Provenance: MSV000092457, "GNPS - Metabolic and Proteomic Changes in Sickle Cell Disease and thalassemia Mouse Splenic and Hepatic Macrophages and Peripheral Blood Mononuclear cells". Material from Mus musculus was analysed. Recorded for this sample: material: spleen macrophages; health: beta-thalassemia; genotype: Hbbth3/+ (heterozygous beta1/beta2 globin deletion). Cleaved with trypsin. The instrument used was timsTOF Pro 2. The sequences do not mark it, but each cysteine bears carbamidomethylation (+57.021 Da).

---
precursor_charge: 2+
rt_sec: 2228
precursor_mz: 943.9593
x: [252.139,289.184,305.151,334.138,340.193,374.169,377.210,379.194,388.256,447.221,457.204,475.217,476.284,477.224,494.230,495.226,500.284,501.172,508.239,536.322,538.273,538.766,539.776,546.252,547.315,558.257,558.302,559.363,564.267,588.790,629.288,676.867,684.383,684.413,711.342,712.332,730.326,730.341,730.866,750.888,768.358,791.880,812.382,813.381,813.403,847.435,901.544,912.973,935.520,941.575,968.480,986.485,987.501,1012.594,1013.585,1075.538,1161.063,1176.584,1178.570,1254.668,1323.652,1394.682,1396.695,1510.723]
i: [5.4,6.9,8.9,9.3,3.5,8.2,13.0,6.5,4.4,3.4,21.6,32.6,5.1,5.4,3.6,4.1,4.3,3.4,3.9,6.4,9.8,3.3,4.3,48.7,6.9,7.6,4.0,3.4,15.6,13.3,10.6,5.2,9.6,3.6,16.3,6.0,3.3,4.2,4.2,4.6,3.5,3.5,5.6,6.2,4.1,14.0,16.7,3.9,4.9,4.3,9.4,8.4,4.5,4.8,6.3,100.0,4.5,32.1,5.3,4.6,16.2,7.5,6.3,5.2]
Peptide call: (+27.99)-IYSTAFTPMYHAVTTR
Posterior probability: 90%
Could also be: n/a
Chemical formula: C86H127N21O25S | Calculated mass: 1885.9033 Da | Error: +0.4 ppm | Explained intensity: 59% | Residues whose order the peaks leave open: I1-Y2, S3-T4, P8-M9, T14-R16
Peak identities: 377.210 y3, 476.284 y4, 547.315 y5, 684.383 y6, 847.435 y7, 1075.538 y9, 538.273 y9++, 1176.584 y10, 588.790 y10++, 1323.652 y11, 1394.682 y12, 791.880 y14++, 305.151 b2, 564.267 b5, 711.342 b6, 812.382 b7, 1510.723 b13, 374.169 b3-H2O, 475.217 b4-H2O, 546.252 b5-H2O